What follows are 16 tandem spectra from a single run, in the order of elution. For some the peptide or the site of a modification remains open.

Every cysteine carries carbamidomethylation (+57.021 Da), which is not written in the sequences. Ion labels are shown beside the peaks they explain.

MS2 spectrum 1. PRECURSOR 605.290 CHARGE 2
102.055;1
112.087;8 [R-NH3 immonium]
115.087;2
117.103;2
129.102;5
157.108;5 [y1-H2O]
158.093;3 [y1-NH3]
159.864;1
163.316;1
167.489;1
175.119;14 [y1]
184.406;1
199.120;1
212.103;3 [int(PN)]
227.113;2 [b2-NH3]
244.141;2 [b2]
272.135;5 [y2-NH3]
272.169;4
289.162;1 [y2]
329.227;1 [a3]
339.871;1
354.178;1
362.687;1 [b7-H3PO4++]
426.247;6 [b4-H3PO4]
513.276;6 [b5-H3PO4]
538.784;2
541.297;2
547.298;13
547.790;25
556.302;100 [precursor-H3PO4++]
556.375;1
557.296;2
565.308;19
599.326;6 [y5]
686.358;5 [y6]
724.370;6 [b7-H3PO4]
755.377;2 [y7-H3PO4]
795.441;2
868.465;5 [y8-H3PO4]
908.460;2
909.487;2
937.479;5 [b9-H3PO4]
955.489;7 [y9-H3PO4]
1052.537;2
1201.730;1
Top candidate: RSIS(ph)SPNVNR [good, 95%]
Molecular formula: C45H81N18O19P
Monoisotopic mass: 1208.5663 Da
Matched intensity: 67%
Bond coverage: 5 of 9
Protein match: Kinesin-like protein KIF13B (KIF13B, Q9NQT8)
Observed mass: 1208.565 Da
Order taken from the database: R1-S2, I3-S4, P6-V8

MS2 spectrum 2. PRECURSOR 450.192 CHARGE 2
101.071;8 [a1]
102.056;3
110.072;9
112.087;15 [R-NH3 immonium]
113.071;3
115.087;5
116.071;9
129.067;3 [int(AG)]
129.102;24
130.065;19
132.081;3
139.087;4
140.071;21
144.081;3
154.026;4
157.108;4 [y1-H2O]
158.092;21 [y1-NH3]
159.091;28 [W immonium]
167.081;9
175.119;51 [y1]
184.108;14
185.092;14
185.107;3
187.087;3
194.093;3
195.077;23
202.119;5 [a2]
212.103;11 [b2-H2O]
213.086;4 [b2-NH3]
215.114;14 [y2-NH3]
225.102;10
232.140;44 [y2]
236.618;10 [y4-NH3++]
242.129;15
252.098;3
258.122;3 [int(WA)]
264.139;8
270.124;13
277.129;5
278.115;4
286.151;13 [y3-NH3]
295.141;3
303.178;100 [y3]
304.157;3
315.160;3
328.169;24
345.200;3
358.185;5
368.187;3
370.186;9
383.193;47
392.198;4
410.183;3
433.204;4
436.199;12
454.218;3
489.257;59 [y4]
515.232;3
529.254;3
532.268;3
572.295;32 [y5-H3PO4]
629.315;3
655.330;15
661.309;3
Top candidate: QTT(ph)WAGR [good, 85%]; QT(ph)TWAGR [speculative, 10%]
Positional isomers that this scan does not fully resolve.
Molecular formula: C35H55N12O14P
Monoisotopic mass: 898.3698 Da
Matched intensity: 52%
Bond coverage: 4 of 6
Protein match: DENN domain-containing protein 4B (DENND4B, O75064)
Observed mass: 898.369 Da
Order taken from the database: Q1-T3

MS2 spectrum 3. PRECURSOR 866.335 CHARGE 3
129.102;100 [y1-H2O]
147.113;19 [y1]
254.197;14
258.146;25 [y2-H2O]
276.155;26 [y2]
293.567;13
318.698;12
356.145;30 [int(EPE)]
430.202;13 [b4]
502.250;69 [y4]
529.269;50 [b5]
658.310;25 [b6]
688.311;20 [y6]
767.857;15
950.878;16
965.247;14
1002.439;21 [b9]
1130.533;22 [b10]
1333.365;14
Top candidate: SRDAVETNEKS(ph)NDS(ph)TDGEPEEK [tentative, 40%]; SRDAVETNEKSNDS(ph)T(ph)DGEPEEK [speculative, 30%]; SRDAVETNEKS(ph)NDST(ph)DGEPEEK [speculative, 15%]
Positional isomers that this scan does not fully resolve.
Protein match: TATA-binding protein-associated factor 172 (BTAF1, O14981)
Observed mass: 2595.983 Da

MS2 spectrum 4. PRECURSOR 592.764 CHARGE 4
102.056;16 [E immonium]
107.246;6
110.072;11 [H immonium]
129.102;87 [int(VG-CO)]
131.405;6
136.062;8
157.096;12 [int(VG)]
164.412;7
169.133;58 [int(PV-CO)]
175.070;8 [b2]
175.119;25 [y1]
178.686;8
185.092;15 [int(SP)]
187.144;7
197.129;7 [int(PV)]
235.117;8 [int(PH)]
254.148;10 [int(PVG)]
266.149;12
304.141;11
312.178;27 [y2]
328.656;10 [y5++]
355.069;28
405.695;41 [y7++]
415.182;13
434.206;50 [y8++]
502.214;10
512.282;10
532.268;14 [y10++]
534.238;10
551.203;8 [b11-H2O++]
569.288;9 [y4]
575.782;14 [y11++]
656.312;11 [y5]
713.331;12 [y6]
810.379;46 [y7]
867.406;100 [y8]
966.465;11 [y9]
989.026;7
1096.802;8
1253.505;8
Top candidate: SSSPHSS(ph)PGNTVSPVGPGSQEHR [tentative, 45%]; SSS(ph)PHSSPGNTVSPVGPGSQEHR [speculative, 35%]; SSSPHS(ph)SPGNTVSPVGPGSQEHR [speculative, 10%]; SSSPHSSPGNT(ph)VSPVGPGSQEHR [speculative, 5%]
Positional isomers that this scan does not fully resolve.
Protein match: PR domain zinc finger protein 1 (PRDM1, O75626)
Observed mass: 2367.027 Da

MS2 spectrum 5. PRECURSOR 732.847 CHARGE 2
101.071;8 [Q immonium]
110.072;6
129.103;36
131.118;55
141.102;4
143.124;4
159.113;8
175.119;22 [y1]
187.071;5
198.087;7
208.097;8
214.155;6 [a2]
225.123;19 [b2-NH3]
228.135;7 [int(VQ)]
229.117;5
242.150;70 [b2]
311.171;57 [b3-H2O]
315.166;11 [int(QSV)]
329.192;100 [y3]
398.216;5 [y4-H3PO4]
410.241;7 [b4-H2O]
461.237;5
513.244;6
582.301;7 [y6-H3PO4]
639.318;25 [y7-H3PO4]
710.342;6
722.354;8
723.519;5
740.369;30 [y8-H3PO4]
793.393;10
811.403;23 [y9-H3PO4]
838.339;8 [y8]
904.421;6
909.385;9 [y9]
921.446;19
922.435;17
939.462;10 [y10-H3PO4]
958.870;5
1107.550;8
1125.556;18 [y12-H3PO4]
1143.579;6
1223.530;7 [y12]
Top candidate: LQSVQATGPSS(ph)PGR [good, 95%]
Molecular formula: C57H98N19O24P
Monoisotopic mass: 1463.6770 Da
Matched intensity: 65%
Bond coverage: 5 of 13
Protein match: Colorectal mutant cancer protein (MCC, P23508)
Observed mass: 1463.679 Da
Order taken from the database: L1-Q2, S3-Q5, T7-S11, P12-G13

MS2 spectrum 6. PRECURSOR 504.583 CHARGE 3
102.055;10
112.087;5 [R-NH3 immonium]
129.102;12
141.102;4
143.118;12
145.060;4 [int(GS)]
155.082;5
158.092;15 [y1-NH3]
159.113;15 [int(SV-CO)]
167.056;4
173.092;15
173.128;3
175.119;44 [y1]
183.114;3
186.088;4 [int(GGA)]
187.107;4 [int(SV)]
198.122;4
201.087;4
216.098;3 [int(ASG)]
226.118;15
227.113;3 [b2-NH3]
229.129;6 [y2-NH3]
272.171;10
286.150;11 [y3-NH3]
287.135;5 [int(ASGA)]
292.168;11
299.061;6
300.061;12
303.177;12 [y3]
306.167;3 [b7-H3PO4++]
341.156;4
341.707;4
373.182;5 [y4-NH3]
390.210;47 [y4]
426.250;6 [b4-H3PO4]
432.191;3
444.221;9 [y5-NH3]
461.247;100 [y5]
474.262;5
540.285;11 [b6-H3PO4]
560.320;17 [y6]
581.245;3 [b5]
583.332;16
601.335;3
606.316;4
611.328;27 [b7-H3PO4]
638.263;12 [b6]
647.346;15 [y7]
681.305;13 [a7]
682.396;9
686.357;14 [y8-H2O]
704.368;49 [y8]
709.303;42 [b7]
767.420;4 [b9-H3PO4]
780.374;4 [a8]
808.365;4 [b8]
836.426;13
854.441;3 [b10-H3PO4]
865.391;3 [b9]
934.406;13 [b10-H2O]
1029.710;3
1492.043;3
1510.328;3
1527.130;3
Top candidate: SRS(ph)LGGAVGSVASGAR [good, 90%]; S(ph)RSLGGAVGSVASGAR [speculative, 10%]
Positional isomers that this scan does not fully resolve.
Molecular formula: C57H103N22O24P
Monoisotopic mass: 1510.7253 Da
Matched intensity: 73%
Bond coverage: 10 of 15
Protein match: E3 ubiquitin-protein ligase ZNRF2 (ZNRF2, Q8NHG8)
Observed mass: 1510.727 Da
Order taken from the database: S1-G5, G14-A15

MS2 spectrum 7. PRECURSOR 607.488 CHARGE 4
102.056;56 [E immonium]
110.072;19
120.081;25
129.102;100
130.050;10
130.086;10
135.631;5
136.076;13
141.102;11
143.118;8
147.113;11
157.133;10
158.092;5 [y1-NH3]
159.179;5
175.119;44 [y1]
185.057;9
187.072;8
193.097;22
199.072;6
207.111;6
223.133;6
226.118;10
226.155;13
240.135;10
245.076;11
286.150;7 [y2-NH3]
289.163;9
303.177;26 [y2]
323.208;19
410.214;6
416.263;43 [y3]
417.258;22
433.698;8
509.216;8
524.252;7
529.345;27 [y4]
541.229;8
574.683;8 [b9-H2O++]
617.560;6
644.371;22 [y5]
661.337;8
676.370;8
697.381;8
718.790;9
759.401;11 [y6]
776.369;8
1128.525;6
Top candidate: RKTSS(ph)DDES(ph)EEDEDDLLQR [speculative, 20%]; RKTS(ph)S(ph)DDESEEDEDDLLQR [speculative, 20%]; RKTS(ph)SDDES(ph)EEDEDDLLQR [speculative, 15%]; RKT(ph)SS(ph)DDESEEDEDDLLQR [speculative, 10%]
Positional isomers that this scan does not fully resolve.
Observed mass: 2425.923 Da

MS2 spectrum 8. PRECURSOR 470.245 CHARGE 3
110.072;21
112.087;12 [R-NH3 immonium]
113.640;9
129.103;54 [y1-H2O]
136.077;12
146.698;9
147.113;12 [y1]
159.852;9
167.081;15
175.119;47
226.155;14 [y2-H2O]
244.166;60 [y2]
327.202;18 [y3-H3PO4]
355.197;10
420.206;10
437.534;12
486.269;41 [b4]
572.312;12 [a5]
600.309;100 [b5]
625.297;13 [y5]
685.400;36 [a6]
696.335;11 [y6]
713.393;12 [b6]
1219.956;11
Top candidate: RVTENLASLT(ph)PK [good, 90%]; RVTENLAS(ph)LTPK [speculative, 5%]
Positional isomers that this scan does not fully resolve.
Molecular formula: C57H102N17O22P
Monoisotopic mass: 1407.7123 Da
Matched intensity: 71%
Bond coverage: 6 of 11
Protein match: Splicing factor ESS-2 homolog (ESS2, Q96DF8)
Observed mass: 1407.713 Da
Order taken from the database: R1-E4, S8-T10

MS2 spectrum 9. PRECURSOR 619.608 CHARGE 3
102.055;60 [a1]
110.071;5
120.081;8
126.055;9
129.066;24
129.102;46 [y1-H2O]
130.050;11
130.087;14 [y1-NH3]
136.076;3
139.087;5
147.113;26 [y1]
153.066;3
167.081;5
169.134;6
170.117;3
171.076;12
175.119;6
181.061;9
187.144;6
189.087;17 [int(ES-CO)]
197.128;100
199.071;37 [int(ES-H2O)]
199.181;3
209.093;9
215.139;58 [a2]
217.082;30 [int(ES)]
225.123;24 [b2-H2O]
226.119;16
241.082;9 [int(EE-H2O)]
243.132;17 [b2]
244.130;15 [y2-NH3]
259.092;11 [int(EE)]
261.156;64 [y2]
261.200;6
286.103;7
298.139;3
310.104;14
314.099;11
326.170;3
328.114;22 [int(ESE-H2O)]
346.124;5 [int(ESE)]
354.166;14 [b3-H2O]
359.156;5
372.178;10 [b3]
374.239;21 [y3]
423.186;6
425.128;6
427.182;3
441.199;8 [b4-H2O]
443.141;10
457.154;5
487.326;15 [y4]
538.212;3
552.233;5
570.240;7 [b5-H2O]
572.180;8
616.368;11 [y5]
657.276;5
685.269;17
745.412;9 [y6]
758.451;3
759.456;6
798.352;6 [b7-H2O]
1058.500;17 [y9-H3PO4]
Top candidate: EIESEIDS(ph)EEELINK [good, 95%]; EIES(ph)EIDSEEELINK [speculative, 5%]
Positional isomers that this scan does not fully resolve.
Molecular formula: C74H122N17O36P
Monoisotopic mass: 1855.7976 Da
Matched intensity: 61%
Bond coverage: 8 of 14
Protein match: DNA replication licensing factor MCM6 (MCM6, Q14566)
Observed mass: 1855.802 Da
Order taken from the database: E1-I2, S4-E9

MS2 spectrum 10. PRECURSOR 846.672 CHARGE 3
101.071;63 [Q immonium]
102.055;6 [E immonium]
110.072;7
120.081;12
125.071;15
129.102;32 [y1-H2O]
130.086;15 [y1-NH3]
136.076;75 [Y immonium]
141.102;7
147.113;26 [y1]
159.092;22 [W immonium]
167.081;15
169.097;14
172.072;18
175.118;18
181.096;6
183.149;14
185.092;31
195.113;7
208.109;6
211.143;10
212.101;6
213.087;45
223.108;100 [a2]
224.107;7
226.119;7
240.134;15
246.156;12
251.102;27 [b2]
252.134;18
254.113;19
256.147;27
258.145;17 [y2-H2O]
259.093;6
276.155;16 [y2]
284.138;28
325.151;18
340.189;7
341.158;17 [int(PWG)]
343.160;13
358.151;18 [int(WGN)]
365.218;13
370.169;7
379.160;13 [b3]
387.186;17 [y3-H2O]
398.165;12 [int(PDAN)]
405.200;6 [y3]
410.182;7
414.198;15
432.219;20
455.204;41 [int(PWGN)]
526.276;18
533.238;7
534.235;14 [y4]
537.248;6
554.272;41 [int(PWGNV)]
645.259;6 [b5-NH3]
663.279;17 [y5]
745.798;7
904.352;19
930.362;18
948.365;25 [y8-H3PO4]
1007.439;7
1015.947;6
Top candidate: SYQPWGNVPDANYTS(ph)DEEEEK [tentative, 50%]; SYQPWGNVPDANYT(ph)SDEEEEK [tentative, 40%]
Positional isomers that this scan does not fully resolve.
Protein match: Serine/threonine-protein kinase 33 (STK33, Q9BYT3)
Observed mass: 2536.994 Da

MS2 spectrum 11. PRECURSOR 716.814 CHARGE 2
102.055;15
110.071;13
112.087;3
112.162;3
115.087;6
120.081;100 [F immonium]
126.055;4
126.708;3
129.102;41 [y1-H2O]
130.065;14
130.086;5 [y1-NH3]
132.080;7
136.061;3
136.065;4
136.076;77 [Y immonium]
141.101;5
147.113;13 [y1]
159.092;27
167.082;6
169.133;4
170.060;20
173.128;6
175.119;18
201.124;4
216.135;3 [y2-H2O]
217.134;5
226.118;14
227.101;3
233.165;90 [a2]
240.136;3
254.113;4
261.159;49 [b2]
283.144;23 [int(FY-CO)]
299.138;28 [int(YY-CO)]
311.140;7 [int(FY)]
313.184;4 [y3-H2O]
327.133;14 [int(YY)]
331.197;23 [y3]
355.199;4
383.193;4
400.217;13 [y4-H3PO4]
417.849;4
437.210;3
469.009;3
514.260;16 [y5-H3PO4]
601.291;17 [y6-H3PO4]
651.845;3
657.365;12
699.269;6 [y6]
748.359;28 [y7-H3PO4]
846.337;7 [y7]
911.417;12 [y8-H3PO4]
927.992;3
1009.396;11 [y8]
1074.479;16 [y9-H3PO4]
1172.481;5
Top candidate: IFYYFSNS(ph)PSK [firm, 98%]
Molecular formula: C66H90N13O21P
Monoisotopic mass: 1431.6112 Da
Matched intensity: 72%
Bond coverage: 6 of 10
Protein match: Retinoblastoma-like protein 2 (RBL2, Q08999)
Observed mass: 1431.613 Da
Order taken from the database: I1-F2, S6-S8, P9-S10

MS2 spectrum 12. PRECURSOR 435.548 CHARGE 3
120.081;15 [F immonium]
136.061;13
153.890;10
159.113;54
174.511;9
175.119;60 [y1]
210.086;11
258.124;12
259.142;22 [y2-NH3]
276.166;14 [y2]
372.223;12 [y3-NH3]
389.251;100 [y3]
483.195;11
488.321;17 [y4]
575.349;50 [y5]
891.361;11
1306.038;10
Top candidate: ASSFS(ph)GISVLTR [speculative, 35%]; ASS(ph)FSGISVLTR [speculative, 30%]; AS(ph)SFSGISVLTR [speculative, 25%]
Positional isomers that this scan does not fully resolve.
Protein match: R3H domain-containing protein 1 (R3HDM1, Q15032)
Observed mass: 1303.622 Da

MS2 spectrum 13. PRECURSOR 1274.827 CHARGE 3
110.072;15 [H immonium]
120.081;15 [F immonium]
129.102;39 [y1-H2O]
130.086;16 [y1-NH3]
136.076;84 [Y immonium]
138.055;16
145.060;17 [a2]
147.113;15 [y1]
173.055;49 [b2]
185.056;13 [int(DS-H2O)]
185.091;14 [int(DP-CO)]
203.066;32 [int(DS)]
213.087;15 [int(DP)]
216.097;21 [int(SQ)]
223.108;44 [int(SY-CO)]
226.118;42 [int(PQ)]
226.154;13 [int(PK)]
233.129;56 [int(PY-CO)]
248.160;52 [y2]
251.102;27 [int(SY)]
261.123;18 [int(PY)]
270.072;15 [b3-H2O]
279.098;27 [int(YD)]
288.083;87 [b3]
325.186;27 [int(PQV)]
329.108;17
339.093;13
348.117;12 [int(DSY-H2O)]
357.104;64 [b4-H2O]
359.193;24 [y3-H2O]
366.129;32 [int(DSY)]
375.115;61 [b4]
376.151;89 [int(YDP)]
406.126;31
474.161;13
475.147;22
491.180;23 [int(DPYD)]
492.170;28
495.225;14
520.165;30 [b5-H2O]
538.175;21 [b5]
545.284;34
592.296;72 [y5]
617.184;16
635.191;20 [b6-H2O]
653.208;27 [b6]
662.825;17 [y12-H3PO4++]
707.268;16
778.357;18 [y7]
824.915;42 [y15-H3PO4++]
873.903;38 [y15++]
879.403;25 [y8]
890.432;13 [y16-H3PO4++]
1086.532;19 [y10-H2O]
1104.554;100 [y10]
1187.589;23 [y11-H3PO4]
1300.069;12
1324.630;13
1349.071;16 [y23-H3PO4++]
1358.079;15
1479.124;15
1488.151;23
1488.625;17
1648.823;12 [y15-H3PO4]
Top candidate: DGDSYDPYDFS(ph)DTEEEMPQVHT(ph)PKTADSQETK [tentative, 60%]; DGDSYDPYDFSDT(ph)EEEMPQVHT(ph)PKTADSQETK [speculative, 25%]; DGDSYDPY(ph)DFSDTEEEMPQVHT(ph)PKTADSQETK [speculative, 10%]
Positional isomers that this scan does not fully resolve.
Protein match: DNA replication licensing factor MCM3 (MCM3, P25205)
Observed mass: 3821.459 Da

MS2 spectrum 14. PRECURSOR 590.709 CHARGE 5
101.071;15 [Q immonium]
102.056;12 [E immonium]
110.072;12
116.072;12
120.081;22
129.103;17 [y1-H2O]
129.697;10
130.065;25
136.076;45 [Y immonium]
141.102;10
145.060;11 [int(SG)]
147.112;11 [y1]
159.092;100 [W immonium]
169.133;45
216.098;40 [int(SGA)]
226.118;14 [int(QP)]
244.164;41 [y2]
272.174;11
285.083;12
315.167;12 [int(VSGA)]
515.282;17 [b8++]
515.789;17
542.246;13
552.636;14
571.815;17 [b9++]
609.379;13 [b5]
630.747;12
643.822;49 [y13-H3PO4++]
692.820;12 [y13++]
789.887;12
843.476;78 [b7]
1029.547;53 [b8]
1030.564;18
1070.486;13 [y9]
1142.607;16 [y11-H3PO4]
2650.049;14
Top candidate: LIRPEYAWIVQPVSGAVYDRPGAS(ph)PK [good, 85%]
Molecular formula: C133H206N35O39P
Monoisotopic mass: 2948.4950 Da
Matched intensity: 69%
Bond coverage: 8 of 25
Protein match: Nuclear pore complex protein Nup160 (NUP160, Q12769)
Observed mass: 2948.509 Da
Order taken from the database: L1-E5, Y6-A7, V10-V13, S14-V17, Y18-S24

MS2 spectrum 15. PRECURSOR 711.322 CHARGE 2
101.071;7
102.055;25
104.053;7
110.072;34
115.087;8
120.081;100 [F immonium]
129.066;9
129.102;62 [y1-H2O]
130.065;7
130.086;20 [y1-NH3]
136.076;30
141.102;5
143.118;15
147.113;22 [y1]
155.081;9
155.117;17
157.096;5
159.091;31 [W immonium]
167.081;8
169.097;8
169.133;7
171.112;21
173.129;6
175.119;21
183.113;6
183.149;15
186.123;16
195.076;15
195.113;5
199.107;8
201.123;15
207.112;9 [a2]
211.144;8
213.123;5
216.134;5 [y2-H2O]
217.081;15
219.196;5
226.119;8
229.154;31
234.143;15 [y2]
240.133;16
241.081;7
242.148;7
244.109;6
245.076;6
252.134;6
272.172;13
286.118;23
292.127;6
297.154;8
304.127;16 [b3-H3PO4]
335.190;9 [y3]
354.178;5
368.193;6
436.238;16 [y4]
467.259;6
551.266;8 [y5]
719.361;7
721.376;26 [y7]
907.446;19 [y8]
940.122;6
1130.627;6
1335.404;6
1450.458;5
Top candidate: FSS(ph)LWGLDTTSK [tentative, 50%]; FS(ph)SLWGLDTTSK [tentative, 50%]
Positional isomers that this scan does not fully resolve.
Protein match: Rho guanine nucleotide exchange factor TIAM1 (TIAM1, Q13009)
Observed mass: 1420.629 Da

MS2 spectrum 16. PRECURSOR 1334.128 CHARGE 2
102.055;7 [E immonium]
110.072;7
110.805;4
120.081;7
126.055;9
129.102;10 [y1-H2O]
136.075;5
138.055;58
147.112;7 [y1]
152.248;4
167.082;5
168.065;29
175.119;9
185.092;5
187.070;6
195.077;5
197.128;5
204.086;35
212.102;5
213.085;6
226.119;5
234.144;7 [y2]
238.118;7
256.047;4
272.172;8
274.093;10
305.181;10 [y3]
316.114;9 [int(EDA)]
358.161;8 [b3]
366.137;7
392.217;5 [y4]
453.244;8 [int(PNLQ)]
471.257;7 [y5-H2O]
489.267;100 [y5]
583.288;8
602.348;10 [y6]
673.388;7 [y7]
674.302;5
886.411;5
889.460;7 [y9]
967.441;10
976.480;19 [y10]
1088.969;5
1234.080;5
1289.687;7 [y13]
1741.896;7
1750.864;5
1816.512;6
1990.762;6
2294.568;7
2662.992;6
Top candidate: LEDAESS(ph)NPNLQSLLSTDALPSASK [tentative, 45%]; LEDAES(ph)SNPNLQSLLSTDALPSASK [speculative, 35%]; LEDAESSNPNLQS(ph)LLSTDALPSASK [speculative, 10%]
Positional isomers that this scan does not fully resolve.
Protein match: Histone chaperone ASF1A (ASF1A, Q9Y294)
Observed mass: 2666.241 Da

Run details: The origin of the sample is Homo sapiens. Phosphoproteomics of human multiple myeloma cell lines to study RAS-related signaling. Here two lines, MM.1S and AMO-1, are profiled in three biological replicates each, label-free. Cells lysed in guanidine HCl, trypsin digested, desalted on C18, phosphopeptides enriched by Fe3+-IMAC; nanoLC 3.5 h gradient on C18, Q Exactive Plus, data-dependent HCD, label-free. Experimental condition: health: multiple myeloma; strain: MM.1S; extract: phosphopeptide enrichment (Fe3+-IMAC). The sample was digested using trypsin. Measured on Q Exactive Plus (HCD).